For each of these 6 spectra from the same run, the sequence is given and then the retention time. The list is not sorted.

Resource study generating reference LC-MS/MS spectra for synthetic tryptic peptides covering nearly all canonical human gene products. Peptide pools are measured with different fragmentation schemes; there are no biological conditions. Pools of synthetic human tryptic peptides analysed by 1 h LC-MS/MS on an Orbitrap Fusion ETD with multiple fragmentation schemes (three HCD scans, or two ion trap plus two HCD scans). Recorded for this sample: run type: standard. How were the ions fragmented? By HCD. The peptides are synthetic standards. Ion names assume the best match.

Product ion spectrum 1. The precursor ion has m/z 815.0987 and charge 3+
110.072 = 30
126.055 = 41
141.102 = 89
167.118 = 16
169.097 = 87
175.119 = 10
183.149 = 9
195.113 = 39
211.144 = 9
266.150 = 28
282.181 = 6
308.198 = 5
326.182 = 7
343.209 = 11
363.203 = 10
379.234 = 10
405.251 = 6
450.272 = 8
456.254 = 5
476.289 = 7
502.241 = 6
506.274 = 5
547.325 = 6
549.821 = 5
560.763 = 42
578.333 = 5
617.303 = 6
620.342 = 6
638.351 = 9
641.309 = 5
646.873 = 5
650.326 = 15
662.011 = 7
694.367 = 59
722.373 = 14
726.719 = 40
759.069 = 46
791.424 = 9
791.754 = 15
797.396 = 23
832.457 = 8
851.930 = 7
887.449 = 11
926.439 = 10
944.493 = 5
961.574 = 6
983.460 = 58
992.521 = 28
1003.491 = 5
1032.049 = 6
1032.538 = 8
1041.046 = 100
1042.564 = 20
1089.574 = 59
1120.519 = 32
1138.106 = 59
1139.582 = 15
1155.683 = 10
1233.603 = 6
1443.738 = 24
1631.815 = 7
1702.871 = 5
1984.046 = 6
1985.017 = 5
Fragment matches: 110.072 is imm H; 141.102 is a2; 167.118 is PP-CO internal; 169.097 is b2; 175.119 is y1; 183.149 is PL-CO internal; 195.113 is PP internal; 211.144 is PL internal; 266.150 is b3; 282.181 is PLA internal; 308.198 is PPL internal; 326.182 is y3-NH3; 343.209 is y3; 363.203 is b4; 379.234 is PPLA internal; 405.251 is PPPL internal; 450.272 is PPLAA internal; 476.289 is PPPLA internal; 506.274 is y4; 547.325 is PPPLAA internal; 560.763 is y10++; 617.303 is y11++; 650.326 is y6; 722.373 is y13++; 726.719 is y21+++; 759.069 is y22+++; 791.424 is y23+++; 791.754 is y23+++ isotope; 797.396 is y7; 851.930 is y16++; 887.449 is y17++; 926.439 is y8; 983.460 is y9; 992.521 is y19++; 1032.049 is y20-H2O++; 1032.538 is y20-NH3++; 1041.046 is y20++; 1089.574 is y21++; 1120.519 is y10; 1138.106 is y22++; 1233.603 is y11; 1443.738 is y13; 1631.815 is y15; 1702.871 is y16; 1984.046 is y19
Proposed peptides:
- APPPPPLAASTPLLHGEFGSYPAR - 0.99
Recorded at 44.1 min

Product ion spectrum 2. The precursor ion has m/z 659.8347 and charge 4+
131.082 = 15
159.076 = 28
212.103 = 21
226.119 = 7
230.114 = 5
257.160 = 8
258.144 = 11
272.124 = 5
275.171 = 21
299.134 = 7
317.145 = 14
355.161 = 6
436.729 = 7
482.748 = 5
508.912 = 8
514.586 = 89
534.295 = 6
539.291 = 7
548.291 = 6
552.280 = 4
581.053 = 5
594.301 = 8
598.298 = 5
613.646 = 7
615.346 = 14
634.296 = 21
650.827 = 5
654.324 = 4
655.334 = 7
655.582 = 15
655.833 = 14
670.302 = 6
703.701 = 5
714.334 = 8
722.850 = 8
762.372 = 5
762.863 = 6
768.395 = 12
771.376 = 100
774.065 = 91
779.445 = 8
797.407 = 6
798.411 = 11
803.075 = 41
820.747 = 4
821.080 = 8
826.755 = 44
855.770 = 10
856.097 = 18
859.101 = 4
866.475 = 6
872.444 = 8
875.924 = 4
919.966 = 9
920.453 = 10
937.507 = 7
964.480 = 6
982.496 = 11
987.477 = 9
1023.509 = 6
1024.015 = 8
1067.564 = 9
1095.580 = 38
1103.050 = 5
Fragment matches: 131.082 is a2; 159.076 is b2; 212.103 is b3-H2O; 226.119 is PQ internal; 230.114 is b3; 257.160 is y2-H2O; 258.144 is y2-NH3; 275.171 is y2; 299.134 is b4-H2O; 317.145 is b4; 355.161 is PQE internal; 436.729 is y7++; 482.748 is b10-H2O++; 514.586 is y13+++; 539.291 is b11-H2O++; 548.291 is b11++; 552.280 is y14+++; 594.301 is y10++; 613.646 is y16+++; 615.346 is y5; 655.334 is precursor-H2O++++; 655.582 is precursor-NH3++++; 655.833 is precursor-NH3++++ isotope; 670.302 is PQETVD internal; 714.334 is y12-NH3++; 722.850 is y12++; 762.372 is y13-H2O++; 762.863 is y13-NH3++; 771.376 is y13++; 774.065 is y20+++; 798.411 is b8; 803.075 is y21+++; 826.755 is y22+++; 855.770 is y23+++; 856.097 is y23+++ isotope; 872.444 is y7; 919.966 is y16++; 964.480 is b10-H2O; 982.496 is b10; 987.477 is y8; 1095.580 is b11
Proposed peptides:
- ASASPDRIPSLPQETVDQEPKDQK - 0.99
Recorded at 29.2 min

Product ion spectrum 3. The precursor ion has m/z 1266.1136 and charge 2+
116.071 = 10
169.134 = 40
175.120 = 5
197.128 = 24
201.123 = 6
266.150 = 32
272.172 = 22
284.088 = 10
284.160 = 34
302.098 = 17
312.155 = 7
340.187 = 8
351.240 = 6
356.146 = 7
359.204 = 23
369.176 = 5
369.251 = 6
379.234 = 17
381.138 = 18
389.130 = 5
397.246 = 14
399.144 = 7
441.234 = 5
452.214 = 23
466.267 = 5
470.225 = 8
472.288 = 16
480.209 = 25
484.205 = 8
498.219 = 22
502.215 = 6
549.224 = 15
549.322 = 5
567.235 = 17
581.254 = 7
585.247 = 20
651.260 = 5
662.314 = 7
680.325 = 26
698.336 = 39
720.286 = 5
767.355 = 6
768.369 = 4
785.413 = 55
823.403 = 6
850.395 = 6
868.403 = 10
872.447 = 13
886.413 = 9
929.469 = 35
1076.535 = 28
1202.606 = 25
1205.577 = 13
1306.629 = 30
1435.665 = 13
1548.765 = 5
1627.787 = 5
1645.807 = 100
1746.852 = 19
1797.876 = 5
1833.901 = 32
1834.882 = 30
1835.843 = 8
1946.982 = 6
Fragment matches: 169.134 is PV-CO internal; 175.120 is y1; 197.128 is PV internal; 201.123 is SL internal; 266.150 is PVS-H2O internal; 272.172 is y2; 284.088 is b3-H2O; 284.160 is PVS internal; 302.098 is b3; 312.155 is DPV internal; 340.187 is PLE internal; 359.204 is y3; 369.176 is GDPV internal; 381.138 is b4-H2O; 397.246 is PVSL internal; 441.234 is TPLE internal; 470.225 is a5; 472.288 is y4; 480.209 is b5-H2O; 498.219 is b5; 567.235 is b6-H2O; 585.247 is b6; 680.325 is b7-H2O; 698.336 is b7; 767.355 is b8-H2O; 785.413 is y7; 823.403 is y15++; 868.403 is b9-H2O; 872.447 is y8; 886.413 is b9; 929.469 is y9; 1076.535 is y10; 1205.577 is y11; 1306.629 is y12; 1435.665 is y13; 1548.765 is y14; 1627.787 is y15-H2O; 1645.807 is y15; 1746.852 is y16; 1833.901 is y17; 1946.982 is y18
Proposed peptides:
- EGDPVSLSTPLETEFGSPSELSPR - 0.99
Recorded at 48.1 min

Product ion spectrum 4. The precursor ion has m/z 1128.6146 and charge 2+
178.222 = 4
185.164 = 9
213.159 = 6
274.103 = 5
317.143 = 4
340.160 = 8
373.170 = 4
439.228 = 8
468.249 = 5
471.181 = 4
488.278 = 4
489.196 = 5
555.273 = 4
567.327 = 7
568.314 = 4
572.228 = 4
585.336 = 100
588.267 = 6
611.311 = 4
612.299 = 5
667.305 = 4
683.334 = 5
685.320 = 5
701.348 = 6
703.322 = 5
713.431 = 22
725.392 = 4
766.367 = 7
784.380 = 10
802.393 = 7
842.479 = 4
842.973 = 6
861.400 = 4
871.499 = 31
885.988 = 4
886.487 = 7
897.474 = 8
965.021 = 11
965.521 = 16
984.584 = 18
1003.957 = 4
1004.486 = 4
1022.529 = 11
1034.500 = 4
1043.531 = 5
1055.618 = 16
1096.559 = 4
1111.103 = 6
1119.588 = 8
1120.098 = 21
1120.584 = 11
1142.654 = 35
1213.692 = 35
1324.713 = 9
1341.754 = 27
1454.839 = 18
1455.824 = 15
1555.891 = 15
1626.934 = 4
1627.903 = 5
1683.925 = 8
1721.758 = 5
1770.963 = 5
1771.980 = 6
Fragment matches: 185.164 is a2; 213.159 is b2; 274.103 is DGT internal; 317.143 is TSGA internal; 340.160 is PGGQ internal; 439.228 is PGGQV internal; 468.249 is b5-H2O; 488.278 is y5; 555.273 is b6-H2O; 568.314 is y6-NH3; 585.336 is y6; 612.299 is b7-H2O; 683.334 is b8-H2O; 701.348 is b8; 713.431 is y7; 784.380 is b9-H2O; 802.393 is b9; 842.479 is y18++; 871.499 is y9; 885.988 is y19++; 886.487 is y19++ isotope; 897.474 is b10-H2O; 965.021 is y21++; 965.521 is y21++ isotope; 984.584 is y10; 1022.529 is y22++; 1043.531 is b11; 1055.618 is y11; 1096.559 is b12-H2O; 1119.588 is precursor-H2O++; 1120.098 is precursor-NH3++; 1142.654 is y12; 1213.692 is y13; 1324.713 is y14-NH3; 1341.754 is y14; 1454.839 is y15; 1555.891 is y16; 1626.934 is y17; 1683.925 is y18; 1770.963 is y19; 1771.980 is y19 isotope
Proposed peptides:
- VIDGTSGATLQASALSAKPGGQVK - 0.99
Recorded at 31.0 min

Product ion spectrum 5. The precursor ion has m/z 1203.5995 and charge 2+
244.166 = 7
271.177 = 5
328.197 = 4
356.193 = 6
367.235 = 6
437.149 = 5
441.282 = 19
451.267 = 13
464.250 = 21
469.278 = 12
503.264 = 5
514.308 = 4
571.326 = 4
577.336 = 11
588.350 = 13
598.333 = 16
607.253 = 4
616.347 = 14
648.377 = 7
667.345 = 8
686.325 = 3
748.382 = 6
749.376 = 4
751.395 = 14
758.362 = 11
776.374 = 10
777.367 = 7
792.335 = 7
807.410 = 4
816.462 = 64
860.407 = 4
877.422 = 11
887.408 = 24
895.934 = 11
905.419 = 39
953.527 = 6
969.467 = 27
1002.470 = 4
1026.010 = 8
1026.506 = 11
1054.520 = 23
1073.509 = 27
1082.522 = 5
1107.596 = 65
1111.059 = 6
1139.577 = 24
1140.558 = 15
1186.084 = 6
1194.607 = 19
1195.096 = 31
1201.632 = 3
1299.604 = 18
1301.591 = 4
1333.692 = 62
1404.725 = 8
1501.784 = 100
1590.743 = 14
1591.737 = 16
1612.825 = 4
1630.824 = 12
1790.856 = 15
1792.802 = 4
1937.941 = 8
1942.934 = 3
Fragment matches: 244.166 is y2; 328.197 is a5; 356.193 is b5; 437.149 is FC(+57.02)E internal; 441.282 is a6; 451.267 is b6-H2O; 464.250 is y4; 469.278 is b6; 577.336 is y5; 588.350 is a7; 598.333 is b7-H2O; 616.347 is b7; 648.377 is y6; 667.345 is y13++; 748.382 is a8; 751.395 is y15++; 758.362 is b8-H2O; 776.374 is b8; 807.410 is y16-NH3++; 816.462 is y8; 877.422 is a9; 887.408 is b9-H2O; 895.934 is y17++; 905.419 is b9; 953.527 is y9; 969.467 is y18++; 1002.470 is b10; 1026.010 is y19++; 1026.506 is y19++ isotope; 1054.520 is y20++; 1073.509 is b11; 1107.596 is y11; 1111.059 is y21++; 1139.577 is y22++; 1194.607 is precursor-H2O++; 1195.096 is precursor-NH3++; 1299.604 is b13; 1333.692 is y13; 1404.725 is y14; 1501.784 is y15; 1590.743 is b16; 1591.737 is b16 isotope; 1612.825 is y16-H2O; 1630.824 is y16; 1790.856 is y17; 1937.941 is y18; 1942.934 is b20
Proposed peptides:
- GAGLGLFC(+57.02)EPAPEPGHPAALYGPK - 0.99
Recorded at 41.8 min

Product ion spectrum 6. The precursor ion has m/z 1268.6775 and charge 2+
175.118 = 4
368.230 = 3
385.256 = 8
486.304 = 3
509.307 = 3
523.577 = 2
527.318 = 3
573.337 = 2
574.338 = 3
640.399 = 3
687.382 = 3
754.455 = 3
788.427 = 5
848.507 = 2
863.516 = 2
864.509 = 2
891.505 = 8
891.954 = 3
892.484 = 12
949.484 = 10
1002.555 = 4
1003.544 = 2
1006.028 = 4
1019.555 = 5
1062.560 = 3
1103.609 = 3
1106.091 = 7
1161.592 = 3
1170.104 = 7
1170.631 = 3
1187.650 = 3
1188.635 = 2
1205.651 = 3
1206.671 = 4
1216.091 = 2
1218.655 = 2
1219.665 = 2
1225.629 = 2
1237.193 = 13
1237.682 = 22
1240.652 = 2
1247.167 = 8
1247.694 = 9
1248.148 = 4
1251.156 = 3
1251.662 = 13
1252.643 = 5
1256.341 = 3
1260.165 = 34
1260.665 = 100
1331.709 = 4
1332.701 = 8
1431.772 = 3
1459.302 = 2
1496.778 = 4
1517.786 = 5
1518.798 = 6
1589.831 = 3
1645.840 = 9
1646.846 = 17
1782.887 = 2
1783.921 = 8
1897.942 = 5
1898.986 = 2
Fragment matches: 175.118 is y1; 368.230 is y3-NH3; 385.256 is y3; 486.304 is y4; 509.307 is b5-H2O; 527.318 is b5; 573.337 is y5; 640.399 is b6; 687.382 is y6; 754.455 is b7; 788.427 is y7; 891.505 is b8; 891.954 is y17++; 1002.555 is y9; 1019.555 is b10; 1103.609 is y10; 1187.650 is b12-H2O; 1188.635 is b12-NH3; 1205.651 is b12; 1260.165 is precursor-NH3++; 1260.665 is precursor-NH3++ isotope; 1331.709 is y12; 1517.786 is y14; 1518.798 is y14 isotope; 1645.840 is y16; 1646.846 is y16 isotope; 1782.887 is y17
Proposed peptides:
- VVQSLLNHGASVNNTTLTNSTPLR - 0.99
Recorded at 36.1 min